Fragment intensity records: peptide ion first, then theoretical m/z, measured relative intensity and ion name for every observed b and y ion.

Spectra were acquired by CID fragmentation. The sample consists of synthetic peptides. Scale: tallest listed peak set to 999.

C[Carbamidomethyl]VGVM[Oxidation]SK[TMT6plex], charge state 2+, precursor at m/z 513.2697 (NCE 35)
260.106	310	b2
317.128	270	b3
355.209	70	y4^2
376.276	300	y1
383.720	140	y5^2
416.196	430	b4
433.254	140	y6^2
463.308	699	y2
563.232	160	b5
610.343	919	y3
650.264	50	b6
709.412	120	y4
766.433	999	y5

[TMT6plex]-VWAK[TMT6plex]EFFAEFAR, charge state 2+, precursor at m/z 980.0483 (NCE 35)
329.239	240	b1
393.224	226	y3
444.224	13	y7^2
515.318	293	b2
522.267	80	y4
586.355	120	b3
593.304	186	y5
610.366	200	b6^2
683.900	413	b7^2
687.374	200	y9^2
719.418	413	b8^2
722.893	200	y10^2
740.373	200	y6
783.940	999	b9^2
815.933	666	y11^2
857.474	613	b10^2
887.441	759	y7
892.992	613	b11^2
943.613	373	b4
1016.484	333	y8
1072.656	480	b5
1219.724	200	b6
1366.792	226	b7
1373.741	240	y9
1437.829	226	b8
1444.779	413	y10
1566.872	373	b9
1630.858	706	y11
1713.940	107	b10
1784.978	226	b11

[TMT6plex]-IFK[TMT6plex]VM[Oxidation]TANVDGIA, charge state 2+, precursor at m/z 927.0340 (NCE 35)
343.254	30	b1
490.323	10	b2
597.870	30	b6^2
633.388	60	b7^2
659.336	10	y7
690.410	210	b8^2
739.944	340	b9^2
755.910	10	y12^2
760.384	20	y8
797.457	999	b10^2
825.968	669	b11^2
847.581	80	b3
882.510	979	b12^2
907.419	20	y9
946.649	60	b4
1093.684	50	b5
1194.732	20	b6
1265.769	50	b7
1363.745	10	y11
1379.812	20	b8
1510.814	20	y12

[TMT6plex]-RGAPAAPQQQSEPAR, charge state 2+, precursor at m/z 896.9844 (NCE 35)
343.209	553	y3
386.271	178	b1
443.293	143	b2
472.251	54	y4
514.330	54	b3
520.760	36	y9^2
553.817	125	b9^2
556.278	125	y10^2
559.283	143	y5
617.846	18	b10^2
640.323	71	y12^2
675.842	54	y13^2
687.342	54	y6
704.352	143	y14^2
725.884	446	b12^2
753.457	410	b6
774.410	303	b13^2
809.929	660	b14^2
815.401	250	y7
850.510	107	b7
943.459	89	y8
978.568	18	b8
1040.512	410	y9
1106.627	143	b9
1111.549	178	y10
1182.586	18	y11
1234.685	36	b10
1279.639	446	y12
1321.717	36	b11
1350.676	125	y13
1407.698	571	y14
1450.760	999	b12
1547.813	71	b13
1618.850	285	b14